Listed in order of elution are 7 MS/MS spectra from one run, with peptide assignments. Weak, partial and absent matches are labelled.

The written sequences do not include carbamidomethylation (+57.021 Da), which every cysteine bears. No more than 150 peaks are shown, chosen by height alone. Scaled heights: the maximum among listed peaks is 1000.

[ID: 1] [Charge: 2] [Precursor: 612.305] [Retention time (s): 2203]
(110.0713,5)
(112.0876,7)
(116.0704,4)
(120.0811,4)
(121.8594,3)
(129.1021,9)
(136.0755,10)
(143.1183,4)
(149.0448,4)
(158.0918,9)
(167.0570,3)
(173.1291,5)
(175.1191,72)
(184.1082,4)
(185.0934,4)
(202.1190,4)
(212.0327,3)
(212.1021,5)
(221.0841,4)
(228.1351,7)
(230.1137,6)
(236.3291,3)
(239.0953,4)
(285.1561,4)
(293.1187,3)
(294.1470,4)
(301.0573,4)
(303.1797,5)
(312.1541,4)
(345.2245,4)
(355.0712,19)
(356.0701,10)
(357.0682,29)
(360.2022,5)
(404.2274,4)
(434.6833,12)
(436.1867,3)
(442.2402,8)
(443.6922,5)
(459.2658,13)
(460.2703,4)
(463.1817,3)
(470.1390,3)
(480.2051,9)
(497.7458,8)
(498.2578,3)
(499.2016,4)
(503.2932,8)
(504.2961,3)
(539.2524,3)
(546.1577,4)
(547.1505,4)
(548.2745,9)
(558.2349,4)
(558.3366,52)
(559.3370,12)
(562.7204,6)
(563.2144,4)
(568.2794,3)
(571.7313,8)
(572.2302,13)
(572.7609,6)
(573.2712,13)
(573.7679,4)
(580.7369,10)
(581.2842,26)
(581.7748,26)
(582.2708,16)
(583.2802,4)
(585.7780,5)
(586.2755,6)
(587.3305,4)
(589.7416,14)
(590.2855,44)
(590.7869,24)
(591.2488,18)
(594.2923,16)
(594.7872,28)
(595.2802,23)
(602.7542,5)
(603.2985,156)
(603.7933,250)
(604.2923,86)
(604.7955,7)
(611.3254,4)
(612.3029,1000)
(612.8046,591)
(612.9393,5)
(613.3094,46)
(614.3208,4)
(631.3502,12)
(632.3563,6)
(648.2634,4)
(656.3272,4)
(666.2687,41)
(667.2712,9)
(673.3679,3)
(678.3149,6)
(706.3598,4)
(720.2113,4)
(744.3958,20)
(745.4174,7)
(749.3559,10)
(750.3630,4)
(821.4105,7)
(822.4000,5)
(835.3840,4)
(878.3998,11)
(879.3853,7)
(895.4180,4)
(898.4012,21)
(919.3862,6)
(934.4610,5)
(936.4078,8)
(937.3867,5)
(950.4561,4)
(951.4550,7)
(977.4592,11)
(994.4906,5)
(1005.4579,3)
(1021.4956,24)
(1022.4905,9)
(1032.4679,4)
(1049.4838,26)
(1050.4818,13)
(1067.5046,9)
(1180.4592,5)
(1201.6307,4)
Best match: QTVEADVNGLR plus a sodium ion in place of a proton (+21.982 Da), site not determined
Estimated confidence: 90%
From protein: Keratin, type I cytoskeletal 16 (KRT16, P08779)
Measured neutral mass: 1222.595 Da
Ion assignments: {"112.0876": "imm R-NH3", "158.0918": "y1-NH3+", "175.1191": "y1+", "202.1190": "a2+", "212.1021": "b2-H2O+", "230.1137": "b2+", "285.1561": "int. NGL", "312.1541": "b3-NH3+", "345.2245": "y3+", "442.2402": "y4-NH3+", "459.2658": "y4+", "460.2703": "y4+ isotope", "463.1817": "b4-NH3+", "480.2051": "b4+", "497.7458": "y9++", "548.2745": "y10++", "558.3366": "y5+", "559.3370": "y5+ isotope", "603.2985": "prec-H2O++", "603.7933": "prec-NH3++", "604.2923": "prec-NH3++ isotope", "604.7955": "prec-NH3++ 2nd isotope", "612.3029": "prec++", "612.8046": "prec++ isotope", "613.3094": "prec++ 2nd isotope", "648.2634": "b6-H2O+", "656.3272": "y6-NH3+", "666.2687": "b6+", "667.2712": "b6+ isotope", "673.3679": "y6+", "744.3958": "y7+", "878.3998": "y8-NH3+", "879.3853": "b8+", "895.4180": "y8+", "919.3862": "b9-NH3+", "936.4078": "b9+", "977.4592": "y9-NH3+", "994.4906": "y9+", "1021.4956": "a10+", "1022.4905": "a10+ isotope", "1032.4679": "b10-NH3+", "1049.4838": "b10+", "1050.4818": "b10+ isotope"}

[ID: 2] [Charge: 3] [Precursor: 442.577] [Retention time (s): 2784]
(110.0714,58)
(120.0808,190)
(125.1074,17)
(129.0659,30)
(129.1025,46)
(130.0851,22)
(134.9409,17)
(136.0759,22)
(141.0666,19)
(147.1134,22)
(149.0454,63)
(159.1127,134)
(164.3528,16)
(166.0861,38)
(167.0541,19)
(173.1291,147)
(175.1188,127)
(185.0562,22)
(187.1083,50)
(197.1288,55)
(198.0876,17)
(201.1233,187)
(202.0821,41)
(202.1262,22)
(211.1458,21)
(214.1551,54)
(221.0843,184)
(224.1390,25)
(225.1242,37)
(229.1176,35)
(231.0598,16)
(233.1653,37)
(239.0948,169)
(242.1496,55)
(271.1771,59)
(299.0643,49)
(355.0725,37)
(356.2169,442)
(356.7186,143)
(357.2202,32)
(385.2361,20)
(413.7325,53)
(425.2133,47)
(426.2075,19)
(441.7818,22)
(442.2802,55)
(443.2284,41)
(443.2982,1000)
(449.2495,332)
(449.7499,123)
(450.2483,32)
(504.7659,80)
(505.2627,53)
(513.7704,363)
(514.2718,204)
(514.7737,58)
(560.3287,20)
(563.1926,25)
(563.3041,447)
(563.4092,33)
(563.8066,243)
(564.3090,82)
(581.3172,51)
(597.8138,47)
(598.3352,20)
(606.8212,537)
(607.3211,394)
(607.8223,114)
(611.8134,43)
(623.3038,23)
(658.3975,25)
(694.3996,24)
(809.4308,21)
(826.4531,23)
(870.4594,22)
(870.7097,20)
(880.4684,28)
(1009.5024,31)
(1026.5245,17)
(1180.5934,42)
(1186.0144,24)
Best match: LSVEADIN(-nh3)GLRR
Estimated confidence: 70%
Measured neutral mass: 1324.709 Da
Ion assignments: {"159.1127": "int. SV-CO", "173.1291": "a2+", "175.1188": "y1+", "187.1083": "int. SV", "201.1233": "b2+", "202.1262": "b2+ isotope", "229.1176": "int. VE", "356.2169": "y6++", "356.7186": "y6++ isotope", "357.2202": "y6++ 2nd isotope", "413.7325": "y7++", "449.2495": "y8++", "449.7499": "y8++ isotope", "450.2483": "y8++ 2nd isotope", "504.7659": "y9-H2O++", "505.2627": "y9-H2O++ isotope", "513.7704": "y9++", "514.2718": "y9++ isotope", "514.7737": "y9++ 2nd isotope", "563.3041": "y10++", "563.8066": "y10++ isotope", "564.3090": "y10++ 2nd isotope", "581.3172": "y5-NH3+", "597.8138": "y11-H2O++", "606.8212": "y11++", "607.3211": "y11++ isotope", "607.8223": "y11++ 2nd isotope", "694.3996": "y6-NH3+", "809.4308": "y7-NH3+", "826.4531": "y7+", "880.4684": "y8-NH3+", "1009.5024": "y9-NH3+", "1026.5245": "y9+"}

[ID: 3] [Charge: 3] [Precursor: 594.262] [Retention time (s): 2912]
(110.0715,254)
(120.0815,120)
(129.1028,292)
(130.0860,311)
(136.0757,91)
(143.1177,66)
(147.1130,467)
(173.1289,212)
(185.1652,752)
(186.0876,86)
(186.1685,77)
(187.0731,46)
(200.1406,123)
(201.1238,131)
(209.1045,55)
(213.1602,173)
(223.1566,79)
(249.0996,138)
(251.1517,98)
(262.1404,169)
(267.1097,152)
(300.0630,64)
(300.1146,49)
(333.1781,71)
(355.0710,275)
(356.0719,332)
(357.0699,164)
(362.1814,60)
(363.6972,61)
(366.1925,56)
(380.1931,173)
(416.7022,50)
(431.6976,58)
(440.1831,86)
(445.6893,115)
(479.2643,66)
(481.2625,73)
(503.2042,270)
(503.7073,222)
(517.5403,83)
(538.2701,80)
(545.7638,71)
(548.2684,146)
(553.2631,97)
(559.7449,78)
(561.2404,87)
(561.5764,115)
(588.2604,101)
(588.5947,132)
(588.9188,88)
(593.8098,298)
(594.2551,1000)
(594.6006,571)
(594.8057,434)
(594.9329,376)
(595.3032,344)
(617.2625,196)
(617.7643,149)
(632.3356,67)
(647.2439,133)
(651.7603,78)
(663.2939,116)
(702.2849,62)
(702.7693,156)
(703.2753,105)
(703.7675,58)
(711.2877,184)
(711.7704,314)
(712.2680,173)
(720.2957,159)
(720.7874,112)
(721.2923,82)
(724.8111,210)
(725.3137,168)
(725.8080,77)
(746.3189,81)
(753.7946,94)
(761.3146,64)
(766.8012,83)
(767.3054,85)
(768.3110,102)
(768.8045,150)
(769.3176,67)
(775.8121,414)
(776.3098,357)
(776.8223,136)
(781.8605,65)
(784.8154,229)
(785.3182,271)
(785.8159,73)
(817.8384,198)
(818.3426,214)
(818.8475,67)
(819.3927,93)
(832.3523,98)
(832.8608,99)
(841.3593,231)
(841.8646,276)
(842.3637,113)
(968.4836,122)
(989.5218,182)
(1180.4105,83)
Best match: VIEHIMEDLDTNADK with a calcium ion in place of two protons (+37.947 Da) (unlocalised)
Estimated confidence: 90%
From protein: Protein S100-A9 (S100A9, P06702)
Measured neutral mass: 1779.764 Da
Ion assignments: {"110.0715": "imm H", "129.1028": "y1-H2O+", "130.0860": "y1-NH3+", "147.1130": "y1+", "185.1652": "a2+", "186.0876": "int. NA", "186.1685": "a2+ isotope", "187.0731": "int. AD", "213.1602": "b2+", "223.1566": "int. HI-CO", "249.0996": "int. EH-H2O", "251.1517": "int. HI", "262.1404": "y2+", "267.1097": "int. EH", "333.1781": "y3+", "362.1814": "int. IEH-H2O", "380.1931": "int. IEH", "445.6893": "b7++", "479.2643": "b4+", "503.2042": "b8++", "503.7073": "b8++ isotope", "548.2684": "y5+", "559.7449": "b9++", "561.2404": "y14+++", "561.5764": "y14+++ isotope", "588.2604": "prec-H2O+++", "588.5947": "prec-NH3+++", "617.2625": "b10++", "617.7643": "b10++ isotope", "651.7603": "y11++", "663.2939": "y6+", "711.2877": "y12-H2O++", "711.7704": "y12-NH3++", "712.2680": "y12-NH3++ isotope", "720.2957": "y12++", "724.8111": "b12++", "725.3137": "b12++ isotope", "775.8121": "y13-H2O++", "776.3098": "y13-H2O++ isotope", "784.8154": "y13++", "785.3182": "y13++ isotope", "785.8159": "y13++ 2nd isotope", "817.8384": "b14++", "818.3426": "b14++ isotope", "818.8475": "b14++ 2nd isotope", "832.3523": "y14-H2O++", "832.8608": "y14-H2O++ isotope", "841.3593": "y14++", "841.8646": "y14++ isotope", "842.3637": "y14++ 2nd isotope"}

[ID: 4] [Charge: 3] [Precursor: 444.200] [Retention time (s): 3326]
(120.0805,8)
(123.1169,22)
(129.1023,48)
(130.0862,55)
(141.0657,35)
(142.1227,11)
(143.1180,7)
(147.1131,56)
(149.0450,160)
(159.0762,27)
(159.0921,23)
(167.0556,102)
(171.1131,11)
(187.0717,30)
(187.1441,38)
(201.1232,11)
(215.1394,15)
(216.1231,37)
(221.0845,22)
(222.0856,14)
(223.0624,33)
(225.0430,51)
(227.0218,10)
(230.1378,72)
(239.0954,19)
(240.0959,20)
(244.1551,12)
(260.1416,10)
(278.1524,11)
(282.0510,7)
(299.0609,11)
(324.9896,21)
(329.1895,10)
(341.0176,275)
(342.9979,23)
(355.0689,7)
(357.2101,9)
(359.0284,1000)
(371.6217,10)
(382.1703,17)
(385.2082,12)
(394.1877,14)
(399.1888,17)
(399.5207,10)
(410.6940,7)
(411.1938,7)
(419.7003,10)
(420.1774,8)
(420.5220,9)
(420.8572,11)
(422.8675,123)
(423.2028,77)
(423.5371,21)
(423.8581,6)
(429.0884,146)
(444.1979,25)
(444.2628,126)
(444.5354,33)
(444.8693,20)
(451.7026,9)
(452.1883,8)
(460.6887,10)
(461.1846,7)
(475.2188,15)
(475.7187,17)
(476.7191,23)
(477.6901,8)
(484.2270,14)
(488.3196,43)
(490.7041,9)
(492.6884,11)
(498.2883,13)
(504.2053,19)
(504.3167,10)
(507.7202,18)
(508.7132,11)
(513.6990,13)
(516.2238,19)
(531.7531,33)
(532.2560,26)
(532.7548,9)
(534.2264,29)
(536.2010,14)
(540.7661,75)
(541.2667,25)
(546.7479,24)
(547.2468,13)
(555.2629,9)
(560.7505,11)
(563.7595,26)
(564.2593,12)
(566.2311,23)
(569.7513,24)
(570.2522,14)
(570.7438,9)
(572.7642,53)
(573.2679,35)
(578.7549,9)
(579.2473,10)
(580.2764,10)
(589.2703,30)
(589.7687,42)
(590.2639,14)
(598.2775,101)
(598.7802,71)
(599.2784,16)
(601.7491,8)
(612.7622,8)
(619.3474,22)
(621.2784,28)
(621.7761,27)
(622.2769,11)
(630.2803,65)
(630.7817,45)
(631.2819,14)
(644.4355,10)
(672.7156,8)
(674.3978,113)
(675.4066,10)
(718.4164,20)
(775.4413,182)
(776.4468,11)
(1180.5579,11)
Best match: ADLEM(ox)QIESLK with a calcium ion in place of two protons (+37.947 Da); the site is not settled
Estimated confidence: 35%
Measured neutral mass: 1329.578 Da
Ion assignments: {"129.1023": "y1-H2O+", "130.0862": "y1-NH3+", "147.1131": "y1+", "159.0762": "a2+", "187.0717": "b2+", "419.7003": "y7-CH4SO++", "420.5220": "y10+++", "420.8572": "y10+++ isotope", "422.8675": "prec-CH4SO+++", "423.2028": "prec-CH4SO+++ isotope", "423.5371": "prec-CH4SO+++ 2nd isotope", "444.1979": "prec+++", "444.5354": "prec+++ isotope", "444.8693": "prec+++ 2nd isotope", "451.7026": "y7++", "484.2270": "y8-CH4SO++", "516.2238": "y8++", "540.7661": "y9-CH4SO++", "541.2667": "y9-CH4SO++ isotope", "563.7595": "y9-H2O++", "564.2593": "y9-H2O++ isotope", "572.7642": "y9++", "573.2679": "y9++ isotope", "598.2775": "y10-CH4SO++", "598.7802": "y10-CH4SO++ isotope", "599.2784": "y10-CH4SO++ 2nd isotope", "621.2784": "y10-H2O++", "621.7761": "y10-H2O++ isotope", "622.2769": "y10-H2O++ 2nd isotope", "630.2803": "y10++", "630.7817": "y10++ isotope", "631.2819": "y10++ 2nd isotope"}

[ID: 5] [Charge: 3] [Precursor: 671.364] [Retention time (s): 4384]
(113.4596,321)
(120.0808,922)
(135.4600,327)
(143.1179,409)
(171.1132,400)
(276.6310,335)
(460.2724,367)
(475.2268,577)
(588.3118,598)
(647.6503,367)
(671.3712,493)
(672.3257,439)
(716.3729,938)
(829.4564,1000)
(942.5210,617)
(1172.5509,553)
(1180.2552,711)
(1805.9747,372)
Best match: LNLTTDNANILLQIDNAR
Estimated confidence: 90%
PTMs: none
From protein: Keratin, type I cytoskeletal 10 (KRT10, P13645)
Measured neutral mass: 2011.070 Da
Residues the ladder does not order: L1-L11, D15-R18
Ion assignments: {"475.2268": "y4+", "588.3118": "y5+", "716.3729": "y6+", "829.4564": "y7+"}

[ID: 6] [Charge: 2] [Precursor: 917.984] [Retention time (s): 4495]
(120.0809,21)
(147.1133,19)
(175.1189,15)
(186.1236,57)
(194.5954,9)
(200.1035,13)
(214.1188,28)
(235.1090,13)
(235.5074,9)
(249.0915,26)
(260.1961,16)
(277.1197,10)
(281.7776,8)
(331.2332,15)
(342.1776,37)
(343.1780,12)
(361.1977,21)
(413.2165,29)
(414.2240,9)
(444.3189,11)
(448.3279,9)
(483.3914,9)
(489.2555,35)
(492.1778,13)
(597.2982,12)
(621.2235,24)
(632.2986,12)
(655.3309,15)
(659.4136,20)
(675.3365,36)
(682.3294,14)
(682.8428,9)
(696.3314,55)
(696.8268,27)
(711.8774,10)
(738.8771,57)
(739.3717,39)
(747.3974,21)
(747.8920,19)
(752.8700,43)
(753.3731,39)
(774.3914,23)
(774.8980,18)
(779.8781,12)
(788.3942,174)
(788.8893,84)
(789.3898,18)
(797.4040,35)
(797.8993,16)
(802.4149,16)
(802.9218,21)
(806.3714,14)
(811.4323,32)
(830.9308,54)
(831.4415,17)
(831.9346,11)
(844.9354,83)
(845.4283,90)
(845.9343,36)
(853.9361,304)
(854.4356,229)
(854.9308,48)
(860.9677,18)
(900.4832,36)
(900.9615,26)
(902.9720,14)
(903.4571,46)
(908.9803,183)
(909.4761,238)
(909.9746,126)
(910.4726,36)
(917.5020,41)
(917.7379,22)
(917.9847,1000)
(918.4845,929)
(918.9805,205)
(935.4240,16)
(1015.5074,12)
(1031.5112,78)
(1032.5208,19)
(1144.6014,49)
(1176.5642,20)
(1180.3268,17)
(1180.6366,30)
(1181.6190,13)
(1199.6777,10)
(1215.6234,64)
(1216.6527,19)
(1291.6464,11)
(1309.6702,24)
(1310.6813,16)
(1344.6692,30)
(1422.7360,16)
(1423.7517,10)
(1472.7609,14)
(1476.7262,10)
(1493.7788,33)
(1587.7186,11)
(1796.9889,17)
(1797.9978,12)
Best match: NVQALEIELQSQLALK and a calcium ion in place of two protons (+37.947 Da), position not fixed by the fragments
Estimated confidence: 90%
From protein: Keratin, type I cytoskeletal 10 (KRT10, P13645)
Measured neutral mass: 1833.953 Da
Ion assignments: {"147.1133": "y1+", "186.1236": "a2+", "214.1188": "b2+", "260.1961": "y2+", "331.2332": "y3+", "342.1776": "b3+", "343.1780": "b3+ isotope", "413.2165": "b4+", "414.2240": "b4+ isotope", "444.3189": "y4+", "655.3309": "b6+", "659.4136": "y6+", "711.8774": "y12++", "738.8771": "y13-NH3++", "747.3974": "y13++", "802.4149": "y14-H2O++", "802.9218": "y14-NH3++", "811.4323": "y14++", "860.9677": "y15++", "908.9803": "prec-H2O++", "909.4761": "prec-NH3++", "909.9746": "prec-NH3++ isotope", "910.4726": "prec-NH3++ 2nd isotope", "917.9847": "prec++", "918.4845": "prec++ isotope", "918.9805": "prec++ 2nd isotope", "935.4240": "b8+", "1176.5642": "b10+", "1180.6366": "y10+", "1291.6464": "y11-H2O+", "1309.6702": "y11+", "1310.6813": "y11+ isotope", "1422.7360": "y12+", "1493.7788": "y13+"}

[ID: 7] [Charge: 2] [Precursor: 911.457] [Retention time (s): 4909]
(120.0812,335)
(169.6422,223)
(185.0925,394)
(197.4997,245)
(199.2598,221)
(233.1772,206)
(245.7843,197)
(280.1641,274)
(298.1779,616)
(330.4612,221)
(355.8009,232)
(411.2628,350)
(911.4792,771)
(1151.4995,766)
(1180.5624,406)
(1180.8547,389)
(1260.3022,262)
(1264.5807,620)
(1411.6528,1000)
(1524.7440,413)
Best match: PSIIFIDEIDSLCGSR
Estimated confidence: 90%
PTMs: only the fixed ones
From protein: Vacuolar protein sorting-associated protein 4B (VPS4B, O75351)
Measured neutral mass: 1820.899 Da
Residues the ladder does not order: P1-S2, D7-R16
Ion assignments: {"120.0812": "imm F", "185.0925": "b2+", "280.1641": "b3-H2O+", "298.1779": "b3+", "411.2628": "b4+", "1151.4995": "y10+", "1264.5807": "y11+", "1411.6528": "y12+", "1524.7440": "y13+"}

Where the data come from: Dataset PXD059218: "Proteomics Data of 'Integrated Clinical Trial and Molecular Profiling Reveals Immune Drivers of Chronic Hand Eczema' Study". The sample under study is from Homo sapiens. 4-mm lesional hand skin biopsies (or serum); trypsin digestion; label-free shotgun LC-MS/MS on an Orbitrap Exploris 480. The peptides result from digestion with trypsin. Fragment spectra were generated by HCD and measured on Orbitrap Exploris 480.